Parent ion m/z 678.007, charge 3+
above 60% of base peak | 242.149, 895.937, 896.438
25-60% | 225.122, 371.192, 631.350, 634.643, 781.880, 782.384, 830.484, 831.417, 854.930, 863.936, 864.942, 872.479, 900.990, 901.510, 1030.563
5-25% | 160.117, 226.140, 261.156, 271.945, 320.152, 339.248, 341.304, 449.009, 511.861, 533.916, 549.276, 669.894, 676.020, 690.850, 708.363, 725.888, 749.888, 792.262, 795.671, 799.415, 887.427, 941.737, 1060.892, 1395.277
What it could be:
#1 LQEVM(ox)EQQEAAKKNQNK (prob. 99%)
Molecular formula: C83H142N26O31S; Explained intensity: 53%; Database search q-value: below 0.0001; Organism: Flavobacterium johnsoniae; Observed mass: 2030.999 Da
Annotation: 225.12: b2-NH3, 242.15: b2, 261.16: y2, 371.19: b3, 631.35: y5, 708.36: y12 2+, 749.89: y13-CH4SO 2+, 781.88: y13 2+, 782.38: y13 2+ M+1, 799.42: y14-CH4SO 2+, 830.48: y7, 831.42: y14 2+, 863.94: y15-CH4SO 2+, 887.43: y15-NH3 2+, 895.94: y15 2+, 896.44: y15 2+ M+1, 1030.56: y9

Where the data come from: Sample source (organism): Flavobacterium johnsoniae UW101. Experimental condition: strain: UW101; extract: SDS-PAGE gel bands, trypsin digest. The peptides result from digestion with trypsin. Recorded on Orbitrap Fusion Lumos.